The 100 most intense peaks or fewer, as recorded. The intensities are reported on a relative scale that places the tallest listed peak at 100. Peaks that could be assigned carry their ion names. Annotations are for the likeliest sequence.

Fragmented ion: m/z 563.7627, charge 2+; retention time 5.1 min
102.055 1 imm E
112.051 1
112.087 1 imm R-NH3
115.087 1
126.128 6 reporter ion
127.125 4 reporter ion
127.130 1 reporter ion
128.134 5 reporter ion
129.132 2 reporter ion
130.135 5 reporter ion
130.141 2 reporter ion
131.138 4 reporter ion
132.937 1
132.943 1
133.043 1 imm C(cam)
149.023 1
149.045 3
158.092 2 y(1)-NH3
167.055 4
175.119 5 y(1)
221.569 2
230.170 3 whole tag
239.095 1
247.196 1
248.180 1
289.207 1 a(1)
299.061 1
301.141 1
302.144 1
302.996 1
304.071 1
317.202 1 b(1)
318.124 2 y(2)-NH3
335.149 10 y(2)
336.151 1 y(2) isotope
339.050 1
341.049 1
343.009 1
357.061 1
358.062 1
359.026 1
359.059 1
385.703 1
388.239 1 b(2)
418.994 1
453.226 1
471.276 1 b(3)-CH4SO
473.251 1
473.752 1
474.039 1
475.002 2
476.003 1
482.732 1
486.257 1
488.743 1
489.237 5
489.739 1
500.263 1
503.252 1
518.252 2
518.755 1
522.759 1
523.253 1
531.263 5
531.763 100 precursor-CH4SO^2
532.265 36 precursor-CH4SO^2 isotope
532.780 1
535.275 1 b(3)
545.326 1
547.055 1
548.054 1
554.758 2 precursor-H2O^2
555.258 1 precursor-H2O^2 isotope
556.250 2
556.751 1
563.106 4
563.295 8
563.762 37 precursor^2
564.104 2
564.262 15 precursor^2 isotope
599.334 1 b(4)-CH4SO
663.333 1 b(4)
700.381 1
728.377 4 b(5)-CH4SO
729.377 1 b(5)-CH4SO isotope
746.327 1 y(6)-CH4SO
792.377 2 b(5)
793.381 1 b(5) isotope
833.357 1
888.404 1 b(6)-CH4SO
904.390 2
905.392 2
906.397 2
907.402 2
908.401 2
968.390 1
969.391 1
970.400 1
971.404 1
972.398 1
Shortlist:
  [+229.1629]-SAM[+15.9949]QEC[+57.0215]R (0.90)
Modified residues: a TMT 6/10/11-plex tag on the N-terminus, oxidation on M3 and carbamidomethylation on C6; Precursor mass error: -0.1 ppm; Explained intensity: 75%; Measured neutral mass: 1125.511 Da

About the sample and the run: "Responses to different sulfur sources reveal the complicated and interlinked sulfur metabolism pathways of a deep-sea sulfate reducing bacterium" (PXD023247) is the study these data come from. Taxon: Oceanidesulfovibrio marinus. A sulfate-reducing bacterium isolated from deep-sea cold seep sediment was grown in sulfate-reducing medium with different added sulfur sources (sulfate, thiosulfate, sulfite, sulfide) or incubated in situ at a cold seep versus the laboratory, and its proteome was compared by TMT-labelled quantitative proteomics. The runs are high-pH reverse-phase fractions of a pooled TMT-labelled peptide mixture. Conditions of this sample: run type: fraction series; strain: CS1; material: cells. Protein cleavage by trypsin. Instrument used: Q Exactive Plus. Fragmentation used: HCD.